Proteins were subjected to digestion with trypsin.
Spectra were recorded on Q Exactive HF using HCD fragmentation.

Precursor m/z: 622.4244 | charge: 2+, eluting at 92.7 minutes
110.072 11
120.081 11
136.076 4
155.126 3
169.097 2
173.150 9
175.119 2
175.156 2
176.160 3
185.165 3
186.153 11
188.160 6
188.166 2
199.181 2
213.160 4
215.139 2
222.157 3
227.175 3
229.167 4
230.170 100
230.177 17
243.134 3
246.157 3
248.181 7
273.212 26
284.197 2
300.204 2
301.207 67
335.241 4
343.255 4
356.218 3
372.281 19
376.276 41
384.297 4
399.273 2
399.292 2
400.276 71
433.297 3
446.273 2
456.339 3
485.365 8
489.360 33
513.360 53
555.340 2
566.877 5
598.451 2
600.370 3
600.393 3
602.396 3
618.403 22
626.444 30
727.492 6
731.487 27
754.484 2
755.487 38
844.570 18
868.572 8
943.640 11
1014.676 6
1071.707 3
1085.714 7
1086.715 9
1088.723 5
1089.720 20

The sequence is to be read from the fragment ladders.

With m/z 622.4244 and charge 2+, the precursor has a neutral mass of 1242.834 Da.

The y ions, taken from the C-terminus, build up from water plus a proton (19.018):
y1 376.276: +357.258 = K(+229.16)
y2 489.360: +113.084 = L/I
y3 618.403: +129.043 = E
y4 731.487: +113.084 = L/I
y5 844.570: +113.083 = L/I
y6 943.640: +99.070 = V
Step from the last y ion to MH+: 300.20 = A with the terminal +229.16

b series from the N-terminal end, starting value H+ (1.007):
b1 301.207: +300.200 = A with the terminal +229.16
b2 400.276: +99.069 = V
b3 513.360: +113.084 = L/I
b4 626.444: +113.084 = L/I
b5 755.487: +129.043 = E
b6 868.572: +113.085 = L/I
MH+ less water exceeds the last b ion by 357.26, corresponding to K(+229.16)

Calculated mass 1242.832 Da; matched peptide [+229.1629]-AVILELK[+229.1629]. Caveat: nothing in these steps tells L from I.

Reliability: 99%
Assigned peaks:
- 230.17: intact tag
- 400.28: b2
- 301.21: b1
- 513.36: b3
- 376.28: y1
- 755.49: b5
- 489.36: y2
- 626.44: b4
- 731.49: y4
- 273.21: a1
- 618.40: y3
- 372.28: a2
- 844.57: y5
- 943.64: y6
- 868.57: b6
- 485.37: a3
- 727.49: a5
- 213.16: int(VI)
- 185.17: int(VI-CO)
- 243.13: int(LE)
- 227.18: int(IL)
- 600.39: y3-H2O
- 356.22: int(ILE)
- 598.45: a4
- 215.14: int(LE-CO)
- 199.18: int(IL-CO)